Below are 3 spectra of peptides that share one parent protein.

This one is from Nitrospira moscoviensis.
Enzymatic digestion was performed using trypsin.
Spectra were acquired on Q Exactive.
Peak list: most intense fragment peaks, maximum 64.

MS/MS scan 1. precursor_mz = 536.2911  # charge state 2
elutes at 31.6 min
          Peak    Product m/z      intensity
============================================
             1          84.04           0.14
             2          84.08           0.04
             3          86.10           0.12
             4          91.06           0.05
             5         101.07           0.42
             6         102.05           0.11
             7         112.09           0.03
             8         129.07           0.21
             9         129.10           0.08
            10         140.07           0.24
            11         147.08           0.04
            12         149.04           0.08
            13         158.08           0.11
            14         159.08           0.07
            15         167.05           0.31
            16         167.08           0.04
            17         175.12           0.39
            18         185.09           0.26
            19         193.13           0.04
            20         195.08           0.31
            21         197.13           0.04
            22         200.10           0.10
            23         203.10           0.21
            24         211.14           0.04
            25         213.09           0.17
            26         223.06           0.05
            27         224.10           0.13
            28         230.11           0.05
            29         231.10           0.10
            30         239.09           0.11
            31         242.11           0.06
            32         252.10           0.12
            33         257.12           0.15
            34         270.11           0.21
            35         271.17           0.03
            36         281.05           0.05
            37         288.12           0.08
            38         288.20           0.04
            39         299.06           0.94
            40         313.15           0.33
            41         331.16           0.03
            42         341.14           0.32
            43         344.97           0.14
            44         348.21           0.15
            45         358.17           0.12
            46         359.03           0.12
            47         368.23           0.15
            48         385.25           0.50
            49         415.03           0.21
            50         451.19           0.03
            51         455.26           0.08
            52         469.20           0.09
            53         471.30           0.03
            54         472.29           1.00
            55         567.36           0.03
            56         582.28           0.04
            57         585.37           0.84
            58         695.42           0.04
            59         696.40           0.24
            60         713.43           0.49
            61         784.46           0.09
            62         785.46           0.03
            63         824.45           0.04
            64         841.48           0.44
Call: ETGAQLSPLR, probability 99%
Fragment annotation:
* 175.12 = y1 +R
* 288.20 = y2 +L
* 385.25 = y3 +P
* 472.29 = y4 +S
* 585.37 = y5 +L
* 713.43 = y6 +Q
* 784.46 = y7 +A
* 841.48 = y8 +G
* 231.10 = b2 +ET
* 288.12 = b3 +G
* 271.17 = y2-NH3
* 368.23 = y3-NH3
* 455.26 = y4-NH3
* 567.36 = y5-H2O
* 695.42 = y6-H2O
* 696.40 = y6-NH3
* 348.21 = y6-H2O++
* 213.09 = b2-H2O
* 270.11 = b3-H2O
* 341.14 = b4-H2O
* 469.20 = b5-H2O
* 582.28 = b6-H2O
* 102.05 = a1
* 203.10 = a2
* 129.07 = internal GA
* 159.08 = internal TG
* 167.08 = internal SP-H2O
* 185.09 = internal SP
* 200.10 = internal AQ
* 211.14 = internal PL
* 230.11 = internal TGA
* 257.12 = internal GAQ
* 358.17 = internal TGAQ
* 84.04 = imm. E-H2O
* 86.10 = imm. L/I
* 101.07 = imm. Q
* 112.09 = imm. R-NH3

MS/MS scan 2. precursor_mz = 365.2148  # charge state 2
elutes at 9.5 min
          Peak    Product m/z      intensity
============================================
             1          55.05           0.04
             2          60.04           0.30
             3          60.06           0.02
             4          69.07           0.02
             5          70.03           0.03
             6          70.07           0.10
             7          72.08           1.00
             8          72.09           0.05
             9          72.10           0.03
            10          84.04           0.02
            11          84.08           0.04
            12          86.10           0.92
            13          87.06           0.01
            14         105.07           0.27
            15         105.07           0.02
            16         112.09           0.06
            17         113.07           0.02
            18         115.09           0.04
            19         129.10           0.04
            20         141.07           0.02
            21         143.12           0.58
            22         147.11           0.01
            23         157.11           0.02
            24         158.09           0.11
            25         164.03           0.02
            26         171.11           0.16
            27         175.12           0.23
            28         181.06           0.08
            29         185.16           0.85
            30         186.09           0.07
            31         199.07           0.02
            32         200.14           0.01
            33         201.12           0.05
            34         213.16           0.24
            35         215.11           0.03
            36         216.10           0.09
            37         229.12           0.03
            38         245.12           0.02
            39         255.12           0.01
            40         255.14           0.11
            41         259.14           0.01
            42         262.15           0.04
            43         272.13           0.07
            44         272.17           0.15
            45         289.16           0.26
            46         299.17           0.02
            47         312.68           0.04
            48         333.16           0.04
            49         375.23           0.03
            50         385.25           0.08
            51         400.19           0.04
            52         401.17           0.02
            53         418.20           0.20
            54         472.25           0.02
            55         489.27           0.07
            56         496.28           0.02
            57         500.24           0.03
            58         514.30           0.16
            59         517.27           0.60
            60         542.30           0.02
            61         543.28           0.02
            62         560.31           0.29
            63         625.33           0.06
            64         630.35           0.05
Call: VIVEGGR, probability 98%
Fragment annotation:
* 175.12 = y1 +R
* 289.16 = y3 +GG
* 418.20 = y4 +E
* 517.27 = y5 +V
* 259.14 = y5++
* 630.35 = y6 +I
* 213.16 = b2 +VI
* 157.11 = y1-H2O
* 158.09 = y1-NH3
* 215.11 = y2-NH3
* 272.13 = y3-NH3
* 400.19 = y4-H2O
* 401.17 = y4-NH3
* 500.24 = y5-NH3
* 185.16 = a2
* 201.12 = internal VE-CO
* 229.12 = internal VE
* 72.08 = imm. V
* 84.04 = imm. E-H2O
* 86.10 = imm. L/I
* 112.09 = imm. R-NH3

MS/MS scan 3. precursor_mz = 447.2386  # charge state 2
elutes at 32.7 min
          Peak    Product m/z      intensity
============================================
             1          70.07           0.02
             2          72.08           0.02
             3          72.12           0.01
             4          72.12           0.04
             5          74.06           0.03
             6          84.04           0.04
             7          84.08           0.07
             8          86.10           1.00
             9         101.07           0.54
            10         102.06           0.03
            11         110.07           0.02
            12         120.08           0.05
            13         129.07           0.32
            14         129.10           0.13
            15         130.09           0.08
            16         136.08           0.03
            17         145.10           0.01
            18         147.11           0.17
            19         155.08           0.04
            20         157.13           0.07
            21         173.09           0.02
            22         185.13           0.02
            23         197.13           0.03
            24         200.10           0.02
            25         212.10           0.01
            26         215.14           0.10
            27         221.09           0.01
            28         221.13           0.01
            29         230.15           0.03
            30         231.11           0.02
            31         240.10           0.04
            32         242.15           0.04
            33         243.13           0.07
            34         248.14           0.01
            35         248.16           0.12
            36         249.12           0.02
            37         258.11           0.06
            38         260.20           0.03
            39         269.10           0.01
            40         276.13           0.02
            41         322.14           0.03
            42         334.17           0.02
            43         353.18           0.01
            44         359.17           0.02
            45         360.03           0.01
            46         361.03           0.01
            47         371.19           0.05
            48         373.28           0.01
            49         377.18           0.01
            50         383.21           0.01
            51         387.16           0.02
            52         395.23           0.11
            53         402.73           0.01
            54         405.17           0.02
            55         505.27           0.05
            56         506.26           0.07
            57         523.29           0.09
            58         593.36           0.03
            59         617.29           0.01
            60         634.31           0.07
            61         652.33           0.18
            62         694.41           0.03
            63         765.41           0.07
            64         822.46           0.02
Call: GALEQFTK, probability 99%
Fragment annotation:
* 147.11 = y1 +K
* 248.16 = y2 +T
* 395.23 = y3 +F
* 523.29 = y4 +Q
* 652.33 = y5 +E
* 765.41 = y6 +L
* 383.21 = y6++
* 129.07 = b2 +GA
* 242.15 = b3 +L
* 371.19 = b4 +E
* 129.10 = y1-H2O
* 130.09 = y1-NH3
* 230.15 = y2-H2O
* 505.27 = y4-H2O
* 506.26 = y4-NH3
* 634.31 = y5-H2O
* 353.18 = b4-H2O
* 101.07 = a2
* 157.13 = internal AL-CO
* 185.13 = internal AL
* 215.14 = internal LE-CO
* 221.13 = internal FT-CO
* 231.11 = internal FT-H2O
* 240.10 = internal EQ-H2O
* 243.13 = internal LE
* 248.14 = internal QF-CO
* 249.12 = internal FT
* 258.11 = internal EQ
* 276.13 = internal QF
* 359.17 = internal QFT-H2O
* 377.18 = internal QFT
* 387.16 = internal EQF-H2O
* 405.17 = internal EQF
* 74.06 = imm. T
* 84.04 = imm. E-H2O
* 84.08 = imm. K-NH3
* 86.10 = imm. L/I
* 102.06 = imm. E
* 120.08 = imm. F

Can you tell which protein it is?
Putative oxidoreductase (NITMOv2_0018, A0A0K2G7A5).

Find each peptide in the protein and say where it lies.
VIVEGGR (129-135), GALEQFTK (159-166), ETGAQLSPLR (198-207).

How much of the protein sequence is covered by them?
Coverage: 25 of 243 residues, 10%.